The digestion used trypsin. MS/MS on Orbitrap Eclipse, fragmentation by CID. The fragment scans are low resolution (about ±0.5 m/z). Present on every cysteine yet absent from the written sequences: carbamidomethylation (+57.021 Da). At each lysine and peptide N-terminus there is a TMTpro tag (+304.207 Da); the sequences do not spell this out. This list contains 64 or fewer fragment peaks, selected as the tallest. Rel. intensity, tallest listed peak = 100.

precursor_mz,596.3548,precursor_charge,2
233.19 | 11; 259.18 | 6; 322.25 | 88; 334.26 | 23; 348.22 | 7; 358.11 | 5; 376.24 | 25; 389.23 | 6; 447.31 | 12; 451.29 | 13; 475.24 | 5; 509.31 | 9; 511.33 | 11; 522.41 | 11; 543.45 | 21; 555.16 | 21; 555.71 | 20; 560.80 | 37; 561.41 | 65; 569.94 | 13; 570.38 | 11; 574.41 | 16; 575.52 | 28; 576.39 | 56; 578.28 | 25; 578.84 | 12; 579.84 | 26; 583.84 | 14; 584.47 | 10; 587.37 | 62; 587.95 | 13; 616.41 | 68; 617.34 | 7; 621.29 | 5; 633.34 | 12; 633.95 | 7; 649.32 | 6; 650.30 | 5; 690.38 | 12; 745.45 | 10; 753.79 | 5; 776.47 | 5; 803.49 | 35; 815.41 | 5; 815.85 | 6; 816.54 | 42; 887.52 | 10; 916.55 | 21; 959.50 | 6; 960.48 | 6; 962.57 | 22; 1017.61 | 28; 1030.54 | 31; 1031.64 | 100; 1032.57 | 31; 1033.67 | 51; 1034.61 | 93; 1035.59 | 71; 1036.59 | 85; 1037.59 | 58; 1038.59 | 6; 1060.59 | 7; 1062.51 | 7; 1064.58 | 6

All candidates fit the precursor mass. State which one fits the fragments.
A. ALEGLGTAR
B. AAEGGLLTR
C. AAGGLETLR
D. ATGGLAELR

The answer is B. The matched b and y ions number 5 for A, 12 for B, 9 for C and 4 for D.

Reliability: 0.99
Peak identities: {"y6+": 616.41, "p-H2O++": 587.37, "b3+": 576.39, "y8+": 816.54, "b6+": 803.49, "b8+": 1017.61, "b1+": 376.24, "b7+": 916.55, "b4+": 633.34, "b5+": 690.38, "b2+": 447.31, "y7+": 745.45, "a1+": 348.22, "y6+ M+1": 617.34, "y3+": 389.23, "y2-NH3+": 259.18}